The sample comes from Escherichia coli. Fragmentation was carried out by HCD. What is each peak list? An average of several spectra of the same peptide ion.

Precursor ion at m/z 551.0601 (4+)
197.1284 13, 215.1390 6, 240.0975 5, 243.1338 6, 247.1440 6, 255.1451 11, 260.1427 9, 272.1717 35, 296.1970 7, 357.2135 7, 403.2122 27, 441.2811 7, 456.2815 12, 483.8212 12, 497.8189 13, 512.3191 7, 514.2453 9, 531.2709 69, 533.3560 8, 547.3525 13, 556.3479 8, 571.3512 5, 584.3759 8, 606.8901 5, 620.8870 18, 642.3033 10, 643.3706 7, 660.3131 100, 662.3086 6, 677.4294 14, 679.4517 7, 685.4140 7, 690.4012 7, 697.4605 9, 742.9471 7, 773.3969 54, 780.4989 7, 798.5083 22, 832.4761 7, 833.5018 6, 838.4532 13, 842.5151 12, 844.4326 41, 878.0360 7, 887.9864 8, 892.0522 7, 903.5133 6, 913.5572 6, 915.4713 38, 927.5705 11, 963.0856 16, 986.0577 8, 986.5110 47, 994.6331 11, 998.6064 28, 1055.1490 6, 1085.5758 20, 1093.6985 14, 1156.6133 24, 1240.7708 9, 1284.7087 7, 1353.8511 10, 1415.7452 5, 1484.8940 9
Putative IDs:
1. ITP(ox)VVFIMKAVAAALEQMPR (prob. 55%)
2. ITPVVFIM(ox)KAVAAALEQMPR (prob. 45%)
From protein: Dihydrolipoyllysine-residue acetyltransferase component of pyruvate dehydrogenase complex (aceF, P06959)
Organism: Escherichia coli
Peak annotations, assuming the first:
* 197.13 = b2-H2O+
* 215.14 = b2+
* 243.13 = internal LE
* 247.14 = internal VF
* 255.15 = y2-NH3+
* 260.14 = internal MK
* 272.17 = y2+
* 403.21 = y3+
* 514.25 = y4-NH3+
* 531.27 = y4+
* 642.30 = y5-H2O+
* 660.31 = y5+
* 773.40 = y6+
* 838.45 = y15++
* 844.43 = y7+
* 887.99 = y16++
* 915.47 = y8+
* 986.51 = y9+
* 1085.58 = y10+
* 1156.61 = y11+
* 1284.71 = y12+
* 1415.75 = y13+